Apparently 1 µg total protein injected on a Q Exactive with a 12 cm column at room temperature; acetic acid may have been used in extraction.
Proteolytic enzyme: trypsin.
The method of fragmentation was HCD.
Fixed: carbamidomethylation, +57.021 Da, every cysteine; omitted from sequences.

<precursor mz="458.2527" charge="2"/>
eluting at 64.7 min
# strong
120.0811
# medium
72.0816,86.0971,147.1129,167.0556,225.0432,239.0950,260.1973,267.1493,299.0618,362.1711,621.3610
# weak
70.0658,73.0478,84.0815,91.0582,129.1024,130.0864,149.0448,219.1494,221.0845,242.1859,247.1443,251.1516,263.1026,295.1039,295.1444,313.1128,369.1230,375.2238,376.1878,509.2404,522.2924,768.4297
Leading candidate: FFVFDLK
Match probability: 0.99
Molecular formula: C48H66N8O10; Theoretical neutral mass: 914.4902 Da; Mass error: +0.7 ppm; Explained intensity: 80%; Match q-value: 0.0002
Peak annotations:
- 147.11: y(1)
- 260.20: y(2)
- 375.22: y(3)
- 522.29: y(4)
- 621.36: y(5)
- 768.43: y(6)
- 295.14: b(2)
- 129.10: y(1)-18
- 130.09: y(1)-17
- 242.19: y(2)-18
- 267.15: a(2)
- 219.15: internal FV-28
- 247.14: internal FV
- 263.10: internal FD
- 362.17: internal VFD
- 376.19: internal FDL
- 509.24: internal FVFD
- 72.08: immonium V
- 84.08: immonium K-17
- 86.10: immonium L/I
- 120.08: immonium F